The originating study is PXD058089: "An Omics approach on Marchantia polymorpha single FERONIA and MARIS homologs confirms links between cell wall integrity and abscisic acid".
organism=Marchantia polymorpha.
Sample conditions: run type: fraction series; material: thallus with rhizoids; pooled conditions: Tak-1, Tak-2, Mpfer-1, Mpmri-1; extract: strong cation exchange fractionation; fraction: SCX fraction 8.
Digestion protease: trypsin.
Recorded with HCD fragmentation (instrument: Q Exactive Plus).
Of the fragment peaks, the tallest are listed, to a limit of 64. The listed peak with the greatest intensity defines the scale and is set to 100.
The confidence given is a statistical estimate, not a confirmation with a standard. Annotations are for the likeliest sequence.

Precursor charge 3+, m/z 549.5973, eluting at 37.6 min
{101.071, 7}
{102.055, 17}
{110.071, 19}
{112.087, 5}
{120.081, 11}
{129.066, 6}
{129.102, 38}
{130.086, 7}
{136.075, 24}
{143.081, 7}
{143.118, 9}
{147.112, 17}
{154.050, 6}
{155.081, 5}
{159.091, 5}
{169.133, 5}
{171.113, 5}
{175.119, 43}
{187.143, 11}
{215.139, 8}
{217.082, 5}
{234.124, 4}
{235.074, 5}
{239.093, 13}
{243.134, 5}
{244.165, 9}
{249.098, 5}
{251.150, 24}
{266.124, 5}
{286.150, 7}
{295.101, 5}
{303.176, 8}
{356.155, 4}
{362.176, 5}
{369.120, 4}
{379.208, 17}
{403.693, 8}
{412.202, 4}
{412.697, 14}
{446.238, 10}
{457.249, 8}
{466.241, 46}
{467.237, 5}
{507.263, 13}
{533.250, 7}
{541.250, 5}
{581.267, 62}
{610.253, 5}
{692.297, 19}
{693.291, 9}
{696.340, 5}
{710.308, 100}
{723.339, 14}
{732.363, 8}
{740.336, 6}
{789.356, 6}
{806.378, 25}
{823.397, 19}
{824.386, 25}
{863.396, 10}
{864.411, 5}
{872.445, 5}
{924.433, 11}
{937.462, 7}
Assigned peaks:
101.071 Q immonium
102.055 E immonium
110.071 H immonium
112.087 R-NH3 immonium
136.075 Y immonium
175.119 y1
187.143 internal TL-CO
215.139 internal TL
217.082 internal TD
243.134 internal LE
251.150 b2
266.124 internal HQ
286.150 y2-NH3
303.176 y2
362.176 b6 2+
379.208 b3
403.693 b7-H2O 2+
412.202 y6 2+
412.697 b7 2+
466.241 y3
507.263 b4
581.267 y4
692.297 y5-H2O
693.291 y5-NH3
710.308 y5
723.339 b6
806.378 b7-H2O
823.397 y6
824.386 b7
924.433 y7
937.462 b8
Possible identities:
* LHQQTDTLEDYQR [0.99]
Mods: none | Order taken from the database: L1-H2, T5-D6